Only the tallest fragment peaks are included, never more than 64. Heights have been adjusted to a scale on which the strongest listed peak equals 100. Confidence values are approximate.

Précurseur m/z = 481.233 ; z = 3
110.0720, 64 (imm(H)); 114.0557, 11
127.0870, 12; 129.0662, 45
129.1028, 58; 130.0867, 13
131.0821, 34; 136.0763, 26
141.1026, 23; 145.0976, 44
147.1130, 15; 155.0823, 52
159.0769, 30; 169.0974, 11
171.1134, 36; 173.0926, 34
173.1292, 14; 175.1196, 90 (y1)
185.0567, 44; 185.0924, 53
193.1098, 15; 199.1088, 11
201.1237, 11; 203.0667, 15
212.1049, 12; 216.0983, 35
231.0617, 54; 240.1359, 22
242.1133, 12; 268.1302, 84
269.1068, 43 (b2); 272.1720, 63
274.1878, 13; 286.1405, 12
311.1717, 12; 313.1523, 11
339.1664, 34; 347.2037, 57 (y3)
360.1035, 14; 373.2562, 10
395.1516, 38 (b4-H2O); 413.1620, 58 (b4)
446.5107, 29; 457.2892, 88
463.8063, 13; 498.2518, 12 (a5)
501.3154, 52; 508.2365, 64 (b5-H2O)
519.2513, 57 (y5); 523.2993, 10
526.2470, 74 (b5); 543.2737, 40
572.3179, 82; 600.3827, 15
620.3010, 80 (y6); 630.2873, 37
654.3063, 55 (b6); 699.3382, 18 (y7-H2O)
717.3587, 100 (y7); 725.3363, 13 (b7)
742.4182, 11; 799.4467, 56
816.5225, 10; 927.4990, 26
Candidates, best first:
#1 HMGSIQAPTGDTAR [confident]
Molecular formula: C58H96N20O21S
Monoisotopic mass: 1440.6780 Da
Bonds covered: 9 of 13
From protein: HEAT repeat-containing protein 6 (HEATR6, Q6AI08)
Organism: Homo sapiens
Observed mass: 1440.677 Da

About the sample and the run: Organism of origin: Homo sapiens. The proteins were cleaved with trypsin. Fragmentation type: HCD.